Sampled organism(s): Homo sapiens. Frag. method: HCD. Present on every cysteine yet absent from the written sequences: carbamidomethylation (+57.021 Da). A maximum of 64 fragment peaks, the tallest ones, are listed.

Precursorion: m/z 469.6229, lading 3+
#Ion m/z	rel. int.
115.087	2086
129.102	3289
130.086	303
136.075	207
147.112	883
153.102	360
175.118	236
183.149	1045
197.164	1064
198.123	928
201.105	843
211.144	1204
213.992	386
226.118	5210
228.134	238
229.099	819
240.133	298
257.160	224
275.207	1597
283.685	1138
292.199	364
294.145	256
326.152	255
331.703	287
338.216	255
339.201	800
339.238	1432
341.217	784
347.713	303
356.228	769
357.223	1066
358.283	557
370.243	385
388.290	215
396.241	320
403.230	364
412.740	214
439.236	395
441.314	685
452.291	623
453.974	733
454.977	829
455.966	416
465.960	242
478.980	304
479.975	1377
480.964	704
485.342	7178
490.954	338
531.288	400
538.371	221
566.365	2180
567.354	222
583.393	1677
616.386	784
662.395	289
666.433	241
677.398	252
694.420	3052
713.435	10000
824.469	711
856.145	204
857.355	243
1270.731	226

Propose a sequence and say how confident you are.
KQVLPQPMPIKK
Conf.: near certain

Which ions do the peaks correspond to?
129.102: y1-18, 130.086: y1-17, 147.112: y1, 183.149: int(LP-28), 198.123: int(PQ-28), 201.105: int(PM-28), 211.144: int(LP), 226.118: int(PQ), 228.134: int(QV), 229.099: int(PM), 240.133: b2-17, 257.160: b2, 275.207: y2, 283.685: b5^2+, 326.152: int(PMP), 338.216: b3-18, 339.201: b3-17, 339.238: int(PIK), 341.217: int(QVL), 347.713: b6^2+, 356.228: b3, 357.223: y6^2+, 388.290: y3, 396.241: b7^2+, 412.740: y7-17^2+, 439.236: int(PMPI), 485.342: y4, 538.371: a5, 566.365: b5, 616.386: y5, 677.398: b6-17, 694.420: b6, 713.435: y6, 824.469: y7-17

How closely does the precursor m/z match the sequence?
Against the calculated m/z of 469.6233, the error is -0.7 ppm.